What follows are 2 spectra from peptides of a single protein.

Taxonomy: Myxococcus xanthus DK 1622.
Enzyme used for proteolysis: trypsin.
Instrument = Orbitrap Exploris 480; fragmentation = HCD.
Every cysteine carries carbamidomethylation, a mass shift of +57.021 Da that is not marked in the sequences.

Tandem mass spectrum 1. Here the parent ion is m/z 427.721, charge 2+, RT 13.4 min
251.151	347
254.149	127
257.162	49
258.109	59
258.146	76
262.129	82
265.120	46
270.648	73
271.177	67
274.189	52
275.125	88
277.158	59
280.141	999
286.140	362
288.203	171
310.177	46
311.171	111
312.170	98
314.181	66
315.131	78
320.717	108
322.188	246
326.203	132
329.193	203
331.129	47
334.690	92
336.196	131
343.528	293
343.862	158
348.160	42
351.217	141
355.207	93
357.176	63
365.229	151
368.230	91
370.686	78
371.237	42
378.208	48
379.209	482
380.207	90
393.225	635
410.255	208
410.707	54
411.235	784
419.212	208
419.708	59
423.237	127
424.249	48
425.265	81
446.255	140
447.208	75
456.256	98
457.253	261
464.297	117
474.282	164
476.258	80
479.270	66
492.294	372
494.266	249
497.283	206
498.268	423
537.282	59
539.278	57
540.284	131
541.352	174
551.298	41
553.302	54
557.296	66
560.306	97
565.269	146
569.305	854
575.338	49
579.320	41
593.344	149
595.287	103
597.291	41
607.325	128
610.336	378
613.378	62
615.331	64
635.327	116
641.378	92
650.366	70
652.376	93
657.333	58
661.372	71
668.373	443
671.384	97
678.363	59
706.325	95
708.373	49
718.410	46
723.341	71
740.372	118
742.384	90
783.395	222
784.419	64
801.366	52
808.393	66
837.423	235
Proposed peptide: ADVAAHITG
Confidence: very strong, 99%
Annotation:
258.146 a3+
280.141 int AAH
286.140 b3+
322.188 int AHI
334.690 y7++
357.176 b4+
379.209 int VAAH
393.225 int AAHI
419.212 p-NH3++
423.237 int AHIT
498.268 y5+
537.282 a6+
551.298 y6-H2O+
565.269 b6+
569.305 y6+
650.366 y7-H2O+
668.373 y7+
678.363 b7+
783.395 y8+

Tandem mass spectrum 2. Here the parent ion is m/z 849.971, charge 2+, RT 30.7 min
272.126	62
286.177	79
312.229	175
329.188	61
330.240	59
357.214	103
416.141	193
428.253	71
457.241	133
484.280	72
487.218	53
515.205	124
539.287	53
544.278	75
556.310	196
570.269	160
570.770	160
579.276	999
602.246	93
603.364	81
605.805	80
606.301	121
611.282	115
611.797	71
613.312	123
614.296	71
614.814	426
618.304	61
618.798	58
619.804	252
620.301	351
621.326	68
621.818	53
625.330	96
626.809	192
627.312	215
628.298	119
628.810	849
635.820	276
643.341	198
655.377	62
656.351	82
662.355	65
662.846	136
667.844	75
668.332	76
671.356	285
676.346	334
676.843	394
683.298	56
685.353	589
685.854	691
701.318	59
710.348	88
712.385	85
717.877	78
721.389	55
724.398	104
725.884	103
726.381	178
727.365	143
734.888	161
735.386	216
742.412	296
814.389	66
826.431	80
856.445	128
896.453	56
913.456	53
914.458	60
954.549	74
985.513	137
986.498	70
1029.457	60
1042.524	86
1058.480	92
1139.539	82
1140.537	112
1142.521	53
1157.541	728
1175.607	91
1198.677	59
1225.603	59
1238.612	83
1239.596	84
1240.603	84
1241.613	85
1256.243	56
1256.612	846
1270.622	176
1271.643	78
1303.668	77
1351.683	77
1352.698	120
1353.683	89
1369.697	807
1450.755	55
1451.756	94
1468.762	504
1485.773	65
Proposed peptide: VKEAQSVNEGDVLVVL
Confidence: very strong, 99%
Annotation:
272.126 int GDV
312.229 y3-H2O+
330.240 y3+
357.214 b3+
416.141 int NEGD
428.253 b4+
457.241 int KEAQ
539.287 b5-NH3+
556.310 b5+
570.269 b11-H2O++
570.770 b11-NH3++
579.276 b11++
619.804 b12-H2O++
620.301 b12-NH3++
625.330 b6-H2O+
628.810 b12++
643.341 b6+
676.346 b13-H2O++
676.843 b13-NH3++
685.353 b13++
685.854 b13++ iso1
724.398 b7-H2O+
725.884 b14-H2O++
726.381 b14-NH3++
734.888 b14++
735.386 b14++ iso1
742.412 b7+
856.445 b8+
1042.524 b10+
1139.539 b11-H2O+
1140.537 b11-H2O+ iso1
1157.541 b11+
1238.612 b12-H2O+
1239.596 b12-NH3+
1240.603 b12-NH3+ iso1
1241.613 b12-NH3+ iso2
1256.612 b12+
1351.683 b13-H2O+
1352.698 b13-H2O+ iso1
1369.697 b13+
1450.755 b14-H2O+
1451.756 b14-NH3+
1468.762 b14+

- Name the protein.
  Biotin/lipoic acid binding domain protein (MXAN_5594, Q1D0U0).

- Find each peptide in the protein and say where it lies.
  ADVAAHITG (2-10), VKEAQSVNEGDVLVVL (54-69).

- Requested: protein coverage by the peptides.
  Out of 70 residues, 25; that is 36%.